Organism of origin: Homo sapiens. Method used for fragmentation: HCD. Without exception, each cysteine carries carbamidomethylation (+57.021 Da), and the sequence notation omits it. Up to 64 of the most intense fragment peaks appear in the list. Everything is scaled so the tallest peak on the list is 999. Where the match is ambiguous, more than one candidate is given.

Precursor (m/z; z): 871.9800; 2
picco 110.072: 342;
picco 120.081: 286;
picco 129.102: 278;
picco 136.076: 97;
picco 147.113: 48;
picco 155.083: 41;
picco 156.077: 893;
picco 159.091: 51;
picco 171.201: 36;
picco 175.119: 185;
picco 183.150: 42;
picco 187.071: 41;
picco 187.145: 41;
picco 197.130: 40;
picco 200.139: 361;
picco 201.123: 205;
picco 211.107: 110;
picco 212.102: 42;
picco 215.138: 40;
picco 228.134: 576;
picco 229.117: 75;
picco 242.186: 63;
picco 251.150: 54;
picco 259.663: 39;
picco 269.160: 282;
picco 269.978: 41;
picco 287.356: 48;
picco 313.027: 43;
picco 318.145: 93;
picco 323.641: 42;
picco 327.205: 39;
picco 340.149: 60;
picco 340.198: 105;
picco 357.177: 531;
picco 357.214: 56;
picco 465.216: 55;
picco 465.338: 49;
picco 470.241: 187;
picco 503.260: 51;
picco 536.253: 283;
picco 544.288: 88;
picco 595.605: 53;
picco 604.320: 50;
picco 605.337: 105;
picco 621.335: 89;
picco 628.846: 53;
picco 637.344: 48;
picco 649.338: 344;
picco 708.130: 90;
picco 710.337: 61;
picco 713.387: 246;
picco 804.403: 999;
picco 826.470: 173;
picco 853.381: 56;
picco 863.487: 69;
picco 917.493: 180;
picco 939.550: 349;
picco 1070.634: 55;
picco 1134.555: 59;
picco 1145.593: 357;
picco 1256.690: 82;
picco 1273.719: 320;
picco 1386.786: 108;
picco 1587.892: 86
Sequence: NLELKDLLPYGFAIH (almost certain)
PTMs: none
Monoisotopic mass: 1741.9403 Da
Mass error: +2.9 ppm
Intensity explained: 79%
Bonds covered: 12 of 14
Protein's organism: Homo sapiens
Residues the ladder does not order: N1-L2, P9-Y10
Matched peaks:
picco 110.072: 342 <imm. H>;
picco 120.081: 286 <imm. F>;
picco 129.102: 278 <?>;
picco 136.076: 97 <imm. Y>;
picco 147.113: 48 <?>;
picco 155.083: 41 <?>;
picco 156.077: 893 <y1>;
picco 159.091: 51 <?>;
picco 171.201: 36 <?>;
picco 175.119: 185 <?>;
picco 183.150: 42 <?>;
picco 187.071: 41 <?>;
picco 187.145: 41 <?>;
picco 197.130: 40 <?>;
picco 200.139: 361 <a2>;
picco 201.123: 205 <internal DL-CO>;
picco 211.107: 110 <b2-NH3>;
picco 212.102: 42 <?>;
picco 215.138: 40 <?>;
picco 228.134: 576 <b2>;
picco 229.117: 75 <internal DL>;
picco 242.186: 63 <internal LK>;
picco 251.150: 54 <y2-H2O>;
picco 259.663: 39 <?>;
picco 269.160: 282 <y2>;
picco 269.978: 41 <?>;
picco 287.356: 48 <?>;
picco 313.027: 43 <?>;
picco 318.145: 93 <internal PYG>;
picco 323.641: 42 <?>;
picco 327.205: 39 <?>;
picco 340.149: 60 <b3-NH3>;
picco 340.198: 105 <y3>;
picco 357.177: 531 <b3>;
picco 357.214: 56 <internal LKD>;
picco 465.216: 55 <internal PYGF>;
picco 465.338: 49 <?>;
picco 470.241: 187 <?>;
picco 503.260: 51 <?>;
picco 536.253: 283 <internal PYGFA>;
picco 544.288: 88 <y5>;
picco 595.605: 53 <?>;
picco 604.320: 50 <?>;
picco 605.337: 105 <?>;
picco 621.335: 89 <?>;
picco 628.846: 53 <b11++>;
picco 637.344: 48 <y11++>;
picco 649.338: 344 <internal PYGFAI>;
picco 708.130: 90 <?>;
picco 710.337: 61 <?>;
picco 713.387: 246 <b6>;
picco 804.403: 999 <y7>;
picco 826.470: 173 <b7>;
picco 853.381: 56 <?>;
picco 863.487: 69 <?>;
picco 917.493: 180 <y8>;
picco 939.550: 349 <b8>;
picco 1070.634: 55 <?>;
picco 1134.555: 59 <?>;
picco 1145.593: 357 <y10>;
picco 1256.690: 82 <b11>;
picco 1273.719: 320 <y11>;
picco 1386.786: 108 <y12>;
picco 1587.892: 86 <b14>